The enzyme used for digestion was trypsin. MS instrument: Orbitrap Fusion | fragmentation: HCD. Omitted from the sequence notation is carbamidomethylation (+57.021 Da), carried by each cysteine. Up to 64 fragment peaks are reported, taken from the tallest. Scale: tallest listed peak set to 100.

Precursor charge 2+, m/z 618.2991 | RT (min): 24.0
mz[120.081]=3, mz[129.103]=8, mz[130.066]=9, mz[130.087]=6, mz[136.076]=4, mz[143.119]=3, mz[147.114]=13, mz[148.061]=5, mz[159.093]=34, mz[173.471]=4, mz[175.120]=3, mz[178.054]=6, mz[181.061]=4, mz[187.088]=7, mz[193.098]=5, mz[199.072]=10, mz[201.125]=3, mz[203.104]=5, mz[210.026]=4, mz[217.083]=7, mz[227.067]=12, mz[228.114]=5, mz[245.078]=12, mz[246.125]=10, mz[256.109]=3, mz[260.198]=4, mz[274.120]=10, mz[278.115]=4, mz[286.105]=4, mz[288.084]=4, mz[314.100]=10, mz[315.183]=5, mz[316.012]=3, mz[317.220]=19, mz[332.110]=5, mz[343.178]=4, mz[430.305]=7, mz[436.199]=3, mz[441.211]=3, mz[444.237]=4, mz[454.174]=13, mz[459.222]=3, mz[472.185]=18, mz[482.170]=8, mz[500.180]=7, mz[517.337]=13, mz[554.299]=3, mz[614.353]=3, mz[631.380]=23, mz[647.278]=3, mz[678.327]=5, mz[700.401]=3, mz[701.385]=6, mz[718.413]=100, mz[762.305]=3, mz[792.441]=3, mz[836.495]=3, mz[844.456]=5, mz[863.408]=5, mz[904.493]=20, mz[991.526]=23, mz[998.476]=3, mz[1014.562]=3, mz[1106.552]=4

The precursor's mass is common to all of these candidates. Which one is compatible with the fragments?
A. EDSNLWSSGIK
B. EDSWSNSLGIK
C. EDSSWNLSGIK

EDSWSNSLGIK (B). Matching the b and y ions to the spectrum gives 8 for A, 12 for B and 10 for C.

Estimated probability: 0.99
Peak assignments:
ion	m/z
y1-H2O	129.10
y1-NH3	130.09
y1	147.11
imm(W)	159.09
int SL	201.13
a2	217.08
b2-H2O	227.07
b2	245.08
int SW-CO	246.13
int SW-H2O	256.11
y2	260.20
int SW	274.12
b3-H2O	314.10
y3	317.22
b3	332.11
y4	430.31
y8-NH3^2	444.24
b4-H2O	500.18
y5	517.34
y6-NH3	614.35
y6	631.38
y7-H2O	700.40
y7-NH3	701.39
y7	718.41
y8	904.49
y9	991.53
y10	1106.55